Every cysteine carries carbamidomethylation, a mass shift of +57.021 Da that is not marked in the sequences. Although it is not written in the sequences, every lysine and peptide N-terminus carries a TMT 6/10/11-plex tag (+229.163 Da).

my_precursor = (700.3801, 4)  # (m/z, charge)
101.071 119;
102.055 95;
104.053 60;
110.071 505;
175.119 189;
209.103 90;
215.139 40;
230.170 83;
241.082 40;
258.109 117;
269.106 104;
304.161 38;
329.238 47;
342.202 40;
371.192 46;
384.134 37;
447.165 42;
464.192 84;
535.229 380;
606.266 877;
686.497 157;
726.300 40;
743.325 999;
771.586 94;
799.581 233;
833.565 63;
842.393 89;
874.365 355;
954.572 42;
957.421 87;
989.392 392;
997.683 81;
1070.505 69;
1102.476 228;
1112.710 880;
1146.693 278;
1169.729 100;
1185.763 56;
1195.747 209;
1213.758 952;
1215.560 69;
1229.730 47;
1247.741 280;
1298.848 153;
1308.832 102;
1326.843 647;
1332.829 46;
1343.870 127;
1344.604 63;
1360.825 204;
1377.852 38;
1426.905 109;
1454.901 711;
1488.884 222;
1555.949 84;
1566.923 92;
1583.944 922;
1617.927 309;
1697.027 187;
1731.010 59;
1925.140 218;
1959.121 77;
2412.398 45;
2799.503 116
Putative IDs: {"VKLPTDTLQELLDMHAACER": "99%"}
Modifications: only the fixed ones | Monoisotopic mass: 2797.4872 Da | Explained intensity: 83% | Backbone bonds with an ion: 18 of 19 | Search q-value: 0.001 | Protein match: Guanylate-binding protein 6 (GBP6, Q6ZN66) | Position in protein: 342-361 | Protein's organism: Homo sapiens | Observed mass: 2797.491 Da | Order not shown by the fragments: P4-T5
Peaks accounted for: 175.119 -> y1 | 304.161 -> y2 | 464.192 -> y3 | 535.229 -> y4 | 606.266 -> y5 | 743.325 -> y6 | 874.365 -> y7 | 989.392 -> y8 | 1102.476 -> y9 | 1215.560 -> y10 | 1344.604 -> y11 | 329.238 -> b1 | 686.497 -> b2 | 799.581 -> b3 | 997.683 -> b5 | 1112.710 -> b6 | 1213.758 -> b7 | 1326.843 -> b8 | 1454.901 -> b9 | 1583.944 -> b10 | 1697.027 -> b11 | 1925.140 -> b13 | 447.165 -> y3-NH3 | 726.300 -> y6-NH3 | 1195.747 -> b7-H2O | 1308.832 -> b8-H2O | 1566.923 -> b10-NH3 | 771.586 -> a3 | 1185.763 -> a7 | 1298.848 -> a8 | 1426.905 -> a9 | 1555.949 -> a10 | 209.103 -> int HA | 215.139 -> int TL | 258.109 -> int QE | 269.106 -> int MH | 342.202 -> int LLD | 371.192 -> int LQE | 384.134 -> int DMH | 101.071 -> imm Q | 102.055 -> imm E | 104.053 -> imm M | 110.071 -> imm H | 230.170 -> tag ion

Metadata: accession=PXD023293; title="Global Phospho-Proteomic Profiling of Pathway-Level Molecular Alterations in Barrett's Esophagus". The sample was taken from Homo sapiens. Sample details: material: esophageal biopsy; multiplexed: Barrett's esophagus, paired adjacent normal and non-Barrett's control biopsies. The protease used was trypsin. Spectra were acquired on Q Exactive HF-X. Where isotope peaks gave a fragment's charge, it was converted to its singly charged m/z.